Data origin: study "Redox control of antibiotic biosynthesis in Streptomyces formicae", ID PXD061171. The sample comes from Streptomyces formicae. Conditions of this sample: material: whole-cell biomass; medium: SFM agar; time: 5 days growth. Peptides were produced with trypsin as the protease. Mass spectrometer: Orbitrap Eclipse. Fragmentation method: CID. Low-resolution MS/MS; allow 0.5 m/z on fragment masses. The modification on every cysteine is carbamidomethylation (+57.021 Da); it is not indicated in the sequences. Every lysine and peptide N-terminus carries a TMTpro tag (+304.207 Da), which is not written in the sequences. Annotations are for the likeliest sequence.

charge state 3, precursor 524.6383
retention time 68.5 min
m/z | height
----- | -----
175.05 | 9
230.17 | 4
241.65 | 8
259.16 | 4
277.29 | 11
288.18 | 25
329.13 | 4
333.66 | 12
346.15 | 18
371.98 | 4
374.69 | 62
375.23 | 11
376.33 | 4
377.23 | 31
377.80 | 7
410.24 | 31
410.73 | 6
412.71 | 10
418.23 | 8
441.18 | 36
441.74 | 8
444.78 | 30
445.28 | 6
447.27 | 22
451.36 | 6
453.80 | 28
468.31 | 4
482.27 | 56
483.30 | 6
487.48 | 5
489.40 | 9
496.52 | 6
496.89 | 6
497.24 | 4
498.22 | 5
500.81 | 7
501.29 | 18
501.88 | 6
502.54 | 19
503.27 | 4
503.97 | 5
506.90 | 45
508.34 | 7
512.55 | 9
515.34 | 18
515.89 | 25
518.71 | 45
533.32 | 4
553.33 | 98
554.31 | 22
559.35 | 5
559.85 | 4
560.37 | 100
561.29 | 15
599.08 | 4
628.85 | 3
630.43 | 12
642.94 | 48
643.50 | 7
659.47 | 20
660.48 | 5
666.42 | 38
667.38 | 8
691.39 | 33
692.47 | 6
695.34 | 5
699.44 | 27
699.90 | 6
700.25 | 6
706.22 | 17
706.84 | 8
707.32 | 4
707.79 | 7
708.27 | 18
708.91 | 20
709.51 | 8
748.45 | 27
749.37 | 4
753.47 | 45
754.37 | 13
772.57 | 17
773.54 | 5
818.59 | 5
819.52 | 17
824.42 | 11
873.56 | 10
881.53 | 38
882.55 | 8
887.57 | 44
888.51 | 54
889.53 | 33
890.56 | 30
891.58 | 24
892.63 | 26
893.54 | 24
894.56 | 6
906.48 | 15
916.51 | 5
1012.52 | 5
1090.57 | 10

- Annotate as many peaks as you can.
  482.27	y4
241.65	y4++
553.33	y5 +A
277.29	y5++
666.42	y6 +L
333.66	y6++
753.47	y7 +S
377.23	y7++
824.42	y8 +A
412.71	y8++
881.53	y9 +G
441.18	y9++
1012.52	y10 +M
506.90	y10++
599.08	y12++ +AL
447.27	b2 +AA
560.37	b3 +L
691.39	b4 +M
748.45	b5 +G
819.52	b6 +A
410.24	b6++
906.48	b7 +S
453.80	b7++
1090.57	b9 +LA
888.51	b7-H2O
444.78	b7-H2O++
501.29	b8-H2O++
518.71	p-H2O+++
483.30	y4 isotope
554.31	y5 isotope
561.29	b3 isotope
667.38	y6 isotope
692.47	b4 isotope
749.37	b5 isotope
754.37	y7 isotope
882.55	y9 isotope
889.53	b7-H2O isotope

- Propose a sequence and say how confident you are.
  AALMGASLAHLRG (confidence 99%)

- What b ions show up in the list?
  b2, b3, b4, b5, b6, b7 and b9.

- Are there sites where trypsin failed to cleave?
  1 left uncut: after R12.